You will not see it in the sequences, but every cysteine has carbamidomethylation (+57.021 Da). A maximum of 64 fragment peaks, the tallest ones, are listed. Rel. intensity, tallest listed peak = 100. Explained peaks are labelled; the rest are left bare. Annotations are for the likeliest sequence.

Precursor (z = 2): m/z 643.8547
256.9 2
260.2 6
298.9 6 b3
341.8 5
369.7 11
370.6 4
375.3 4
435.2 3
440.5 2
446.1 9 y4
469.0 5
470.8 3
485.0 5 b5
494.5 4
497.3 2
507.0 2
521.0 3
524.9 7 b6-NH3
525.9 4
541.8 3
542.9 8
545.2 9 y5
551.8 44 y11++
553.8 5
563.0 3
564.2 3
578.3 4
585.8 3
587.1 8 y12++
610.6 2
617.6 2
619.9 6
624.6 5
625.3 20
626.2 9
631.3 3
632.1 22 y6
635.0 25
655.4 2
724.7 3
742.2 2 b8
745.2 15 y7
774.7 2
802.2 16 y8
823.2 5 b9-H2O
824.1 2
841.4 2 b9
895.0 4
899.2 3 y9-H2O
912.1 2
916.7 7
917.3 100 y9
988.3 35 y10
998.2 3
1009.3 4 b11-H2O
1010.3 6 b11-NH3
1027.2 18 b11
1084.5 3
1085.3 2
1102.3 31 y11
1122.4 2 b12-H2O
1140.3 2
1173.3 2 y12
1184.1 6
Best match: IANAN[Deamidated]GLSVADLK [very strong]
Modifications: deamidation on N5 | Calculated monoisotopic mass: 1285.6878 Da | Taxon: Trichococcus patagoniensis | Measured neutral mass: 1285.695 Da

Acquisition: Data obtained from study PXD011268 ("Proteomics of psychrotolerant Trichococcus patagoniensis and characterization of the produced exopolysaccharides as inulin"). Material from Trichococcus patagoniensis was analysed. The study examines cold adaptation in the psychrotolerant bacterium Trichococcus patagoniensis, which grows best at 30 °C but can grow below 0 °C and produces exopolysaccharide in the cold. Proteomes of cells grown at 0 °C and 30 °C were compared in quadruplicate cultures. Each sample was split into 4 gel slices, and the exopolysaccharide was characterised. Sample conditions: strain: DSM 18806T; material: cells; treatment: growth at 0 °C; extract: French press lysate, in-gel tryptic digest; fraction: gel slice a. Enzymatic digestion was performed using trypsin. Instrument: LTQ Orbitrap (fragmentation by CID). Fragment m/z values are accurate only to about 0.5.